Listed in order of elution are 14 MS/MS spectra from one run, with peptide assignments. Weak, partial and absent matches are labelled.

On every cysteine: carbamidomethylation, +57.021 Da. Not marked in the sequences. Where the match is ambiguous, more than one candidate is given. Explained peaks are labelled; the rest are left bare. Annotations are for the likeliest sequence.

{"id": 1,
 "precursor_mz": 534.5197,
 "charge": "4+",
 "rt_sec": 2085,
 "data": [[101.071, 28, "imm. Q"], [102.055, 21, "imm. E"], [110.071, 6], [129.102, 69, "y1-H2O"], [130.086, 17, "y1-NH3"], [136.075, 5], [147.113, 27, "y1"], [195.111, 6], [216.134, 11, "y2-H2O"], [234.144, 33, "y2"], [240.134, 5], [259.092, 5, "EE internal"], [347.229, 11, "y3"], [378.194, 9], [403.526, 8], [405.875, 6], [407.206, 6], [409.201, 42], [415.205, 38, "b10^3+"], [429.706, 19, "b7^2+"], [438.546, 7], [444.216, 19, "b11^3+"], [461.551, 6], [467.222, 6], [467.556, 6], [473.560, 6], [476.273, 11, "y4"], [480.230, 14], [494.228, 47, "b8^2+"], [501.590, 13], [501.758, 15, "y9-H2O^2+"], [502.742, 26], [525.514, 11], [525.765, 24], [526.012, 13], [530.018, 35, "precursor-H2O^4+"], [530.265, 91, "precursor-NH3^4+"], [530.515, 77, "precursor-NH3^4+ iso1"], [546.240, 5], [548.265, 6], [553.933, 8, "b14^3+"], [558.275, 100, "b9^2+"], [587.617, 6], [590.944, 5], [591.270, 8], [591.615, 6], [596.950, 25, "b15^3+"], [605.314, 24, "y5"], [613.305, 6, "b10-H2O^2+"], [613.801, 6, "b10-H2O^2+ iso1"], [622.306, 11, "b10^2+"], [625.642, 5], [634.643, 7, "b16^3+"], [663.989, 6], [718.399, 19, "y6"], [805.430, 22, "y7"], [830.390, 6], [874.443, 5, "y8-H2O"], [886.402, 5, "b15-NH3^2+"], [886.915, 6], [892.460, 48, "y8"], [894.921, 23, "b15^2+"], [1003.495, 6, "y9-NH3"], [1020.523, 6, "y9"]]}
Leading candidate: RREETGEEKQSSLEEISK
Estimated confidence: near certain, 99%
Next best: n/a
Mods: none; Calculated mass: 2134.0502 Da; Precursor error: -0.2 ppm

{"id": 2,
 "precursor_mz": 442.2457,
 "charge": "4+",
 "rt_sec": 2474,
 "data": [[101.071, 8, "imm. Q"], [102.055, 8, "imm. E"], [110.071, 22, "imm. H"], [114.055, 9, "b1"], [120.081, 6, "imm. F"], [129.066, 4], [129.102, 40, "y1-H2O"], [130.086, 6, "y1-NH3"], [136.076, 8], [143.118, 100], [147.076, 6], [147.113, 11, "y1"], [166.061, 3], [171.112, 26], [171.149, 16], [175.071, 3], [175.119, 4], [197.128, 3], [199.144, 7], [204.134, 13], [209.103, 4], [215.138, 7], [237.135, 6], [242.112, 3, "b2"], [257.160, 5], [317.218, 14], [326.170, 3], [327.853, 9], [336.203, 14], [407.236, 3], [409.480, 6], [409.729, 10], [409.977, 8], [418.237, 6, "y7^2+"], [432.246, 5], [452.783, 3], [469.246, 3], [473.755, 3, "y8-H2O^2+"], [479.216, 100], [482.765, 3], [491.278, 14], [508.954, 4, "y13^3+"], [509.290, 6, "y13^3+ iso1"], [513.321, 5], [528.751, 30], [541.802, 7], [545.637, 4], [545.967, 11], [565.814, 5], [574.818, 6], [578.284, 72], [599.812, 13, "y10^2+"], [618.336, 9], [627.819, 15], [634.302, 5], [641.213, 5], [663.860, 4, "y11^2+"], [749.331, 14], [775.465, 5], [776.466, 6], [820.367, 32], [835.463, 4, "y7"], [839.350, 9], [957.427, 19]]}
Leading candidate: (+42.01)-AQVVKPHEPKTQSFK
Estimated confidence: very likely, 90%
Next best: n/a
Mods: acetylation on the N-terminus; Calculated mass: 1764.9523 Da; Precursor error: +0.8 ppm
Apparently also in the isolation window: AVVVHADSDDLGK (3+, m/z 442.56): b2 171.11; y2 204.13; y3 317.22; y4 432.25; y6 634.30; y7 749.33; y8 820.37; y9 957.43

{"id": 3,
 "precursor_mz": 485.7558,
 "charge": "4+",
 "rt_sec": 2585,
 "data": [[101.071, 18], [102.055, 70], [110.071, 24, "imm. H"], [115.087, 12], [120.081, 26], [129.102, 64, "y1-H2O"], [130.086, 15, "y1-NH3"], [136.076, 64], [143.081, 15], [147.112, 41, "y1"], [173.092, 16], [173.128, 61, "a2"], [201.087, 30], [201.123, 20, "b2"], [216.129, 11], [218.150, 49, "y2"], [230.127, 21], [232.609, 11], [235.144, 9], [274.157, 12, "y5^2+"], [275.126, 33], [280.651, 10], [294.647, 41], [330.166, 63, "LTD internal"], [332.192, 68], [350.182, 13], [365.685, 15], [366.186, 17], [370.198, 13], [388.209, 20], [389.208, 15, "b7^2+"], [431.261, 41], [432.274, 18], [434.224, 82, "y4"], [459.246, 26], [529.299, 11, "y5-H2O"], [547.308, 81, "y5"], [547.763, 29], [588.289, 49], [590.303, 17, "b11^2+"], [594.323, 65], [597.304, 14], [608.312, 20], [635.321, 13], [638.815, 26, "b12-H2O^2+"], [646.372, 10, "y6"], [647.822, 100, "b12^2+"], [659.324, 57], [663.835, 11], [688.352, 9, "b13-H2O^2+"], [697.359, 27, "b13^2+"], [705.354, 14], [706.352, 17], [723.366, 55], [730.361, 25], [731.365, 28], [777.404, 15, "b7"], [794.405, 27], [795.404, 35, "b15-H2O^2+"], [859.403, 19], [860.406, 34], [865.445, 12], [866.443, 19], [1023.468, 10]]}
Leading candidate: TVSHSHKTTLSDVLTDAK
Estimated confidence: very likely, 90%
Next best: n/a
Mods: none; Calculated mass: 1939.0011 Da; Precursor error: -3.6 ppm
Apparently also in the isolation window: HHLAEAAEYVGQK (3+, m/z 484.91): b2 275.13; y3 332.19; b3 388.21; y4 431.26; b4 459.25; b5 588.29; y5 594.32; b6 659.32; y6 723.37; b7 730.36; y7 794.41; b8 859.40; y8 865.45

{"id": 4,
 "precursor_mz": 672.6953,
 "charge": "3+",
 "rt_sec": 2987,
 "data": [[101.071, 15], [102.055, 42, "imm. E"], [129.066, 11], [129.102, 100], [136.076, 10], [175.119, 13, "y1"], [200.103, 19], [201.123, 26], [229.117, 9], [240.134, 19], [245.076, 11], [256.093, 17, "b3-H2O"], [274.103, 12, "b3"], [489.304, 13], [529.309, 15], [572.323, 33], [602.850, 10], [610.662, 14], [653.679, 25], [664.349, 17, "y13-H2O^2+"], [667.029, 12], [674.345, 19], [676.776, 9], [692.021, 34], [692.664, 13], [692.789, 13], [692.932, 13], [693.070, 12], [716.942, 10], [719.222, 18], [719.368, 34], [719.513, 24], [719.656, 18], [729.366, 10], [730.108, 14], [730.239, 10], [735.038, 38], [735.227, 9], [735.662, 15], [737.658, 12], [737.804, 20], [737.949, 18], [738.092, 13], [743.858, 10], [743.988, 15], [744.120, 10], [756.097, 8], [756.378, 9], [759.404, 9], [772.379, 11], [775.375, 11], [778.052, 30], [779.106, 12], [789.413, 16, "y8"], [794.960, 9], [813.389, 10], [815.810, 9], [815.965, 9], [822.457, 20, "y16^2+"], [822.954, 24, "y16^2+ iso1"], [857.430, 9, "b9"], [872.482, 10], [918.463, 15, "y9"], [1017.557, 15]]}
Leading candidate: DSAVGKLGELKESAADAAKR
Estimated confidence: very likely, 90%
Next best: n/a
Mods: none; Calculated mass: 2015.0647 Da; Precursor error: -0.3 ppm

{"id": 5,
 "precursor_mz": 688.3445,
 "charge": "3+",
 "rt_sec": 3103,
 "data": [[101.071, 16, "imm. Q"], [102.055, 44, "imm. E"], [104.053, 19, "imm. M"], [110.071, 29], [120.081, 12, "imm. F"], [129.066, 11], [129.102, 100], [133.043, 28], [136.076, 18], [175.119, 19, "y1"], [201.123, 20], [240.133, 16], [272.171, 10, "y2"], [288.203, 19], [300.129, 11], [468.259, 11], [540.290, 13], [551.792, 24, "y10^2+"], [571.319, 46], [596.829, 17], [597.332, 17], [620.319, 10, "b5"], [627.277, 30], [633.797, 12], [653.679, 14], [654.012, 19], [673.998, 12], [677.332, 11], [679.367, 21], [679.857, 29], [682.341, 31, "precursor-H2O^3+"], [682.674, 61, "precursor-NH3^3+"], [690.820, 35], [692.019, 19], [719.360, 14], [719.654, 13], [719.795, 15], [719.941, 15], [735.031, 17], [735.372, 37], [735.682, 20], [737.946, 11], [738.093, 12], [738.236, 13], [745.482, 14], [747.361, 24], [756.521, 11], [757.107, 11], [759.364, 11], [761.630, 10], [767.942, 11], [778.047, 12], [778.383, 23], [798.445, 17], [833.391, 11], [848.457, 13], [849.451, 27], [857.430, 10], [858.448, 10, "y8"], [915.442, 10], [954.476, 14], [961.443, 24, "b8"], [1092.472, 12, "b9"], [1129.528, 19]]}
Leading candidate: RQFSTPEDMLAGTSNRPR
Estimated confidence: very likely, 90%
Next best: n/a
Mods: none; Calculated mass: 2062.0014 Da; Precursor error: +5.0 ppm

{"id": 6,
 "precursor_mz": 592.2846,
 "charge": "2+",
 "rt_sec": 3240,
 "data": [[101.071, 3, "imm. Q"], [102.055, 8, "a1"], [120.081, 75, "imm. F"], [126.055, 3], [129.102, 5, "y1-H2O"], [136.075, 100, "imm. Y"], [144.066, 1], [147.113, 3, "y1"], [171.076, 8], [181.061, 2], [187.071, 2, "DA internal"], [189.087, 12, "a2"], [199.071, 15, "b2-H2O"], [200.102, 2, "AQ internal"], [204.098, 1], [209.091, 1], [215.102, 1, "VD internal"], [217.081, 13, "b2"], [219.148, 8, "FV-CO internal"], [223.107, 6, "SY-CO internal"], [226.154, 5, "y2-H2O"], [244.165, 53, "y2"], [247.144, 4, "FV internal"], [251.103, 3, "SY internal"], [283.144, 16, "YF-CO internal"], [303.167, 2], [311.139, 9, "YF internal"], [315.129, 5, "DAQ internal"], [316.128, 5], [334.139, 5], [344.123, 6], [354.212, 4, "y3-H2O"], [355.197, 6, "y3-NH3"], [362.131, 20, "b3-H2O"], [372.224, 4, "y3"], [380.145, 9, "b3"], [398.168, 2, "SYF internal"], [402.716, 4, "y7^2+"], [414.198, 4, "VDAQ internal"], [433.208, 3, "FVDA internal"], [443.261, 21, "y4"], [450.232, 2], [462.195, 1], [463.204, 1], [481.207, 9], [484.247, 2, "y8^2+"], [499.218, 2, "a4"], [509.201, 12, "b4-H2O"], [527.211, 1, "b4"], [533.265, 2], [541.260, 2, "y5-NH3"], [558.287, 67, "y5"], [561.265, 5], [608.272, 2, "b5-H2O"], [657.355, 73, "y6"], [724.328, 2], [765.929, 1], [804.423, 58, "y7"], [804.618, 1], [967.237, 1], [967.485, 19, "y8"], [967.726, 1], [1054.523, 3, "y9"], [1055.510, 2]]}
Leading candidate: ESYFVDAQPK
Estimated confidence: near certain, 99%
Next best: n/a
Mods: none; Calculated mass: 1182.5557 Da; Precursor error: -0.9 ppm

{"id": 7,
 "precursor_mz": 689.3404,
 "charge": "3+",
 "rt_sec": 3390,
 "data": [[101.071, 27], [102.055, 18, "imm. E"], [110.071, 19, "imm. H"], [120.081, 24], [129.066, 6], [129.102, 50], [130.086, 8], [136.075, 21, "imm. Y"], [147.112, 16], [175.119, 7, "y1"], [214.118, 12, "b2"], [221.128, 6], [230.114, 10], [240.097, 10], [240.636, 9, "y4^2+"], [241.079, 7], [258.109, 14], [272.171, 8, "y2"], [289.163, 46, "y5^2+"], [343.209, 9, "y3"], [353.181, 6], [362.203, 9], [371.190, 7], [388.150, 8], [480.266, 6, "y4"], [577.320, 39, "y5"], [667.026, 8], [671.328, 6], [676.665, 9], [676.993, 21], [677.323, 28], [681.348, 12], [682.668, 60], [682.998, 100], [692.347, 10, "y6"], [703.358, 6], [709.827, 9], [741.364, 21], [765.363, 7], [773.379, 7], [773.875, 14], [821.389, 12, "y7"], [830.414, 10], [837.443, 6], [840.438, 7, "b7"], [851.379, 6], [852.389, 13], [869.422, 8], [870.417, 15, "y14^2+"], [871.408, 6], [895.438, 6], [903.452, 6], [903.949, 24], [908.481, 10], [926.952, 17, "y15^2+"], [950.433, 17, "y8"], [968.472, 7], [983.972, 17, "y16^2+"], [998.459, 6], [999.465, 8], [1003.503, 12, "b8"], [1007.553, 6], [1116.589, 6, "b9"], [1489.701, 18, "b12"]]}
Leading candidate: VNLERPMYLEEDPHAPR
Estimated confidence: near certain, 99%
Next best: n/a
Mods: none; Calculated mass: 2065.0051 Da; Precursor error: -2.8 ppm

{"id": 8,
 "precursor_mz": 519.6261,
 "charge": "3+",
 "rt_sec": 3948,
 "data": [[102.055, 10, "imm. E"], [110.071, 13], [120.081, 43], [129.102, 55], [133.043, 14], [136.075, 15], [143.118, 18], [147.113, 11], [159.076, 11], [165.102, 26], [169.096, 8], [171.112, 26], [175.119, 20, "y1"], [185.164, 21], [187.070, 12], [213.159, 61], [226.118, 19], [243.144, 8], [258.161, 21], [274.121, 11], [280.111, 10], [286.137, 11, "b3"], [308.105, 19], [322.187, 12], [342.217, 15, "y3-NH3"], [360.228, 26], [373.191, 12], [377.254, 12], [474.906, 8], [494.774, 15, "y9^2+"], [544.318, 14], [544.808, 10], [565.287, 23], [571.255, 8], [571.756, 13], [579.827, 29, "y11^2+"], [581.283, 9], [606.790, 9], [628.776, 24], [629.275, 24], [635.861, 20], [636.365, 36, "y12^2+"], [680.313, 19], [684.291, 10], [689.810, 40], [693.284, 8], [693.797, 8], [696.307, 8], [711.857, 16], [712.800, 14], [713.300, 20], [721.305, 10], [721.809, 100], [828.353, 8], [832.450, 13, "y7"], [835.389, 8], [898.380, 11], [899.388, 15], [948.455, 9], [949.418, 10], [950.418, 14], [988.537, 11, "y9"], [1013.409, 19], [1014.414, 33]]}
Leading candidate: GDILAVGVTEKDLAR
Estimated confidence: very likely, 90%
Next best: n/a
Mods: none; Calculated mass: 1555.8570 Da; Precursor error: -0.3 ppm
Apparently also in the isolation window: IGENKDAM(+15.99)DGWFR (3+, m/z 518.90): b2 171.11; y2 322.19; y4 565.29; y5 680.31; y7 898.38; y8 1013.41

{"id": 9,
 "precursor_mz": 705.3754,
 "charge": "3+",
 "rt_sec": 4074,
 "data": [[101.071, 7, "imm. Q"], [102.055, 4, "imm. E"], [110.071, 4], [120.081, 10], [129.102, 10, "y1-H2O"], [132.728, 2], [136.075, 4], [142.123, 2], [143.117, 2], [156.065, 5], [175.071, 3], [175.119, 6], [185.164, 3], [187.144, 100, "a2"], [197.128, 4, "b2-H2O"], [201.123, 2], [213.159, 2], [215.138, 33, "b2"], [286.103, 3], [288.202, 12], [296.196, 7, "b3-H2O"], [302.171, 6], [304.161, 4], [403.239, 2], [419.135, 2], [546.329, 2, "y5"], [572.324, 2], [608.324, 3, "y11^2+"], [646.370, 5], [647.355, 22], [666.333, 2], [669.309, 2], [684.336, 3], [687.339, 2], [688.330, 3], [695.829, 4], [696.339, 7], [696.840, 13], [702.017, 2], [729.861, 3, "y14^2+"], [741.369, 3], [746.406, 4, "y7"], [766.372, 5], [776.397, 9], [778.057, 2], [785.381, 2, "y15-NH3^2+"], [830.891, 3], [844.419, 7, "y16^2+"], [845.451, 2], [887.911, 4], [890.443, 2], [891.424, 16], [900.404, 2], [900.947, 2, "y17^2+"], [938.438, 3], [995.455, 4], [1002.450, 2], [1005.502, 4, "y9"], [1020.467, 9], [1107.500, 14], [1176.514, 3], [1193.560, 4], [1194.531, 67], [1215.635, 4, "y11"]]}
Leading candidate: ITVITQGADPICVAEDGKVK
Estimated confidence: very likely, 90%
Next best: n/a
Mods: only the fixed ones; Calculated mass: 2113.1089 Da; Precursor error: -2.1 ppm

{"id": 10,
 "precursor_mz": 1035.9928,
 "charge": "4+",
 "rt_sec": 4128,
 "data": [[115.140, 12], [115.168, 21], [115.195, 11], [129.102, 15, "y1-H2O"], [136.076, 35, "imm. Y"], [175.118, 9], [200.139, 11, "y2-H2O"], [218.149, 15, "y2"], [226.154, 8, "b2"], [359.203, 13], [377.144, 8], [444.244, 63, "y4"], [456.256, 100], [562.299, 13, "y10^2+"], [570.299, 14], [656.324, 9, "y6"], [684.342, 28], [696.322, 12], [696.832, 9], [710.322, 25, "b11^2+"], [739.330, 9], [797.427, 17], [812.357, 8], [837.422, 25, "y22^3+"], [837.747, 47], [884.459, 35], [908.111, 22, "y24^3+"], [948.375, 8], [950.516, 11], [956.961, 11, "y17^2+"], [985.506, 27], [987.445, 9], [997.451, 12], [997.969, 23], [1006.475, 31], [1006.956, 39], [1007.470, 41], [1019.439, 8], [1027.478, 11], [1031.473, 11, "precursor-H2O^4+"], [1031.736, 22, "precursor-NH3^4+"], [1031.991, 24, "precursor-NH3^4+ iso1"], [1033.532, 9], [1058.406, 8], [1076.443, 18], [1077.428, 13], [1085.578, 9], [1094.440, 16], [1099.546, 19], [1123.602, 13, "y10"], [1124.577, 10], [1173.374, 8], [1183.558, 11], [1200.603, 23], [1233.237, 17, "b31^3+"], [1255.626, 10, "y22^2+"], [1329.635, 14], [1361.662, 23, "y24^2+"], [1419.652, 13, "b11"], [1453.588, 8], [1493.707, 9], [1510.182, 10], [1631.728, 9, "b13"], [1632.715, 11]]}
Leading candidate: KPEDWDDKEYIPDPEDKKPEGYDDIPKELPDPEAK
Estimated confidence: toss-up, 60%
Next best: none of these (toss-up, 40%)
Apparently also in the isolation window: GSYSYGTSYGAPYGTTYETNTSINNPPSR (3+, m/z 1035.79): y1 175.12; y3 359.20; y4 456.26; y5 570.30; y6 684.34; y7 797.43; y8 884.46; y9 985.51; b11 1094.44; y10 1099.55; y11 1200.60; y12 1329.64

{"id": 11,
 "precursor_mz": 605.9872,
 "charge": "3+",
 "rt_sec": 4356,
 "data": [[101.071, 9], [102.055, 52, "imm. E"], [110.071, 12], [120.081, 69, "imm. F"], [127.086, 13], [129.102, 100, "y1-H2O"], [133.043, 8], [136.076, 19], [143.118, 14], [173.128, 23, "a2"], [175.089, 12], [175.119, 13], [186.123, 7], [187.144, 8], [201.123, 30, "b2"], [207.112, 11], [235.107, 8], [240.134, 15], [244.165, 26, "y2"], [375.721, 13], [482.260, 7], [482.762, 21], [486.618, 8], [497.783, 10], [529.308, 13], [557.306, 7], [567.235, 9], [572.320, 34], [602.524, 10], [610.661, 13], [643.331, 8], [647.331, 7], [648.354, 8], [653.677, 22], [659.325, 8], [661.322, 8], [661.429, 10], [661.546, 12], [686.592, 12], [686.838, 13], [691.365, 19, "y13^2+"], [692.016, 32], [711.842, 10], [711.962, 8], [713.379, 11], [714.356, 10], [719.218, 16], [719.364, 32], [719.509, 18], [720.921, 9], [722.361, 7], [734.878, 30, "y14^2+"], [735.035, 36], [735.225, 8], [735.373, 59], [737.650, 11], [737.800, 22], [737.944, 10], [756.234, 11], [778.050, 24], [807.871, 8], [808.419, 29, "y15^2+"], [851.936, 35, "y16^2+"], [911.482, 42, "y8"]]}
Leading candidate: ISFSGIDGKPEDVLNPK
Estimated confidence: very likely, 90%
Next best: n/a
Mods: none; Calculated mass: 1814.9414 Da; Precursor error: -0.9 ppm

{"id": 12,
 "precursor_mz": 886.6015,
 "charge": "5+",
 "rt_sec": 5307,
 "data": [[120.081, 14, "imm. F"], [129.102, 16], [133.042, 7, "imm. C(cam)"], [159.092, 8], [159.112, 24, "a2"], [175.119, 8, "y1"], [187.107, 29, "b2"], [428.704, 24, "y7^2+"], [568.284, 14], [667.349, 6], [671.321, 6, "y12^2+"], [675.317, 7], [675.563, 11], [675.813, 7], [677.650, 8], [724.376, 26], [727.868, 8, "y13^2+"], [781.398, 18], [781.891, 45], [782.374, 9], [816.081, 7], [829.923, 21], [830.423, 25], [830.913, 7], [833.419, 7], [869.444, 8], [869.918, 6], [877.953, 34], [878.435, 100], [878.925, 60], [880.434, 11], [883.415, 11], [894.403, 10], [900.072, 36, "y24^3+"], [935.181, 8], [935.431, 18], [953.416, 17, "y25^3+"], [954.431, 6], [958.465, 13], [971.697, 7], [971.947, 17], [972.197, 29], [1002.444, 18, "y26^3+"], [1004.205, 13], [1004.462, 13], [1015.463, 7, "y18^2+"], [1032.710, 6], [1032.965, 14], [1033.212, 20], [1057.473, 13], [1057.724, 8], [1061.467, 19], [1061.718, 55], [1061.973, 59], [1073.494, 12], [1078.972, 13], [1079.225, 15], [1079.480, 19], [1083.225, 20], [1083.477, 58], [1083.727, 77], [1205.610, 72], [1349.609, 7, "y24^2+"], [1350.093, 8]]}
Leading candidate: VSDDEFNNYKLVFCPQQAEDDKCGDIGISIDHDDGTRR
Estimated confidence: toss-up, 60%
Next best: none of these (toss-up, 40%)

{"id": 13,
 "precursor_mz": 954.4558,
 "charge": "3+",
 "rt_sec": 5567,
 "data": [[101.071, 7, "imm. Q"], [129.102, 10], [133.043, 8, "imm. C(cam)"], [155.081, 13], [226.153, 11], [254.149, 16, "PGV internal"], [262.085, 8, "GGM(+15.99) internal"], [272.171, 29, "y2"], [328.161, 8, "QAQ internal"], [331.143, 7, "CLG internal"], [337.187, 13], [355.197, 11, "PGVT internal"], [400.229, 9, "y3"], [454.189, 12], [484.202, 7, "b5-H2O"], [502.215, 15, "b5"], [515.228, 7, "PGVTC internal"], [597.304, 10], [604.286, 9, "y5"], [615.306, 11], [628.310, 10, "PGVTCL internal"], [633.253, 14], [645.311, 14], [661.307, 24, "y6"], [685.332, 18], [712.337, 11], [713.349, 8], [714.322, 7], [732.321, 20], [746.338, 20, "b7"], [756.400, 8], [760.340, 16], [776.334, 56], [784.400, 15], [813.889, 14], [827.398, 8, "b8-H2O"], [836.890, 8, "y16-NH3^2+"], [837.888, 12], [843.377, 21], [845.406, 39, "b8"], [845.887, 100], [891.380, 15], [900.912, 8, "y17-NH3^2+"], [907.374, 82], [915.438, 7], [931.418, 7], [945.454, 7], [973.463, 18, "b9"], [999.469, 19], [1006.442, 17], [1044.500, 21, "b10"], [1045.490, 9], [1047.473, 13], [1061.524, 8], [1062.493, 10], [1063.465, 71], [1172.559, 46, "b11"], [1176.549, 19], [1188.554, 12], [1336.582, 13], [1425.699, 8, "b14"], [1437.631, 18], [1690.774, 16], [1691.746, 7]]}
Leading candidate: ISGEDLMVQAQPGVTCLGVMNGGM(+15.99)QPR
Estimated confidence: very likely, 90%
Next best: ISGEDLMVQAQPGVTCLGVM(+15.99)NGGMQPR (long shot, 5%)
The doubt is over which residue is modified.
Mods: oxidation on M24; Calculated mass: 2860.3340 Da; Precursor error: +4.0 ppm

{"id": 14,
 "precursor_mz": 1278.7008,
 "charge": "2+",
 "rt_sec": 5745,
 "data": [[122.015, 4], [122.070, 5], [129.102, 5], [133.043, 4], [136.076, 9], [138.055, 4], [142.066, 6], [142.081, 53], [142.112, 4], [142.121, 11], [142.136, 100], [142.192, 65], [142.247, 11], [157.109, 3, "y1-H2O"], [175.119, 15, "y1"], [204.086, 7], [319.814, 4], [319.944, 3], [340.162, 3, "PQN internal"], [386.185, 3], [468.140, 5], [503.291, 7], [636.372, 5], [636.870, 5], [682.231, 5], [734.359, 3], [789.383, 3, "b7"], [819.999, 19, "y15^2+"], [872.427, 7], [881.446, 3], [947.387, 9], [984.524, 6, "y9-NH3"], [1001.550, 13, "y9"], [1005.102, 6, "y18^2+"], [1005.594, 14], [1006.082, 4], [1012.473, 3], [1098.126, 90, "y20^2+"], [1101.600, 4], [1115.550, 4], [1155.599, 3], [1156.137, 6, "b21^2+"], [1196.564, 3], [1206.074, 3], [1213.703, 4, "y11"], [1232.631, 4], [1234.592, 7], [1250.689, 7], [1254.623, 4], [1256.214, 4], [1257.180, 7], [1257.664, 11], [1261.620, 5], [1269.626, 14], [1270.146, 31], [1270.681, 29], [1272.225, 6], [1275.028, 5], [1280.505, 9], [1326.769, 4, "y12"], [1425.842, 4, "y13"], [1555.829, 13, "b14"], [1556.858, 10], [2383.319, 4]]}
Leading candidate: VFDGELQEGRVLIVPQNFVVAAR
Estimated confidence: very likely, 90%
Next best: n/a
Mods: none; Calculated mass: 2555.3860 Da; Precursor error: +0.4 ppm

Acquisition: Experimental condition: material: tempeh; extract: SDS lysate, S-Trap tryptic peptides. Enzyme: trypsin. The fragmentation method was HCD, and the measurements were made on Orbitrap Exploris 480.